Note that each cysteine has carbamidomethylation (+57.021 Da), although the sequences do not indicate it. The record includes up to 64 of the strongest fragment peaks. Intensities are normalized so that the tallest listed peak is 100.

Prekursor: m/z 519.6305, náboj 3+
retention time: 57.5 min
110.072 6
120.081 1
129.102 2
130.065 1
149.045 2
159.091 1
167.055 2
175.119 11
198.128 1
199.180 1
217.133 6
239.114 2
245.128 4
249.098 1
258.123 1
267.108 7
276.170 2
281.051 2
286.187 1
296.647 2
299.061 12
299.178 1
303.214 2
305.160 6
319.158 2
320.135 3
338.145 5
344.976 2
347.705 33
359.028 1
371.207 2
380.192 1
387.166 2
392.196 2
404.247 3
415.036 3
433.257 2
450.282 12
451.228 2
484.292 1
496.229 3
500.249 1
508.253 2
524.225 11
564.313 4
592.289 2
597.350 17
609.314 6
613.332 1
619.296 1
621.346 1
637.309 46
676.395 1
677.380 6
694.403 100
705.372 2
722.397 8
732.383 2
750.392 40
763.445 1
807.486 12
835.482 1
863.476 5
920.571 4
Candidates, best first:
* HEAWLLLPFFKR [almost certain]
Mods: none | Elemental formula: C78H113N19O15 | Monoisotopic mass: 1555.8664 Da | Intensity explained: 87% | Residues the ladder does not order: H1-E2
Interpreted peaks: [(110.07, "H immonium"), (120.08, "F immonium"), (159.09, "W immonium"), (175.12, "y1+"), (217.13, "y3-NH3++"), (239.11, "a2+"), (245.13, "int. PF"), (249.10, "b2-H2O+"), (258.12, "int. AW"), (267.11, "b2+"), (276.17, "int. FK"), (286.19, "y2-NH3+"), (299.18, "y4++"), (303.21, "y2+"), (319.16, "b5++"), (320.14, "b3-H2O+"), (338.15, "b3+"), (347.71, "y5++"), (371.21, "int. AWL"), (387.17, "int. EAW"), (392.20, "int. PFF"), (404.25, "y6++"), (433.26, "y3-NH3+"), (450.28, "y3+"), (484.29, "int. AWLL"), (496.23, "a4+"), (500.25, "int. EAWL"), (524.23, "b4+"), (597.35, "y4+"), (609.31, "a5+"), (619.30, "b5-H2O+"), (637.31, "b5+"), (677.38, "y5-NH3+"), (694.40, "y5+"), (722.40, "a6+"), (732.38, "b6-H2O+"), (750.39, "b6+"), (807.49, "y6+"), (835.48, "a7+"), (863.48, "b7+"), (920.57, "y7+")]

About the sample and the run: Sample organism: Homo sapiens. Digestion of the proteins employed trypsin. Ions fragmented via HCD.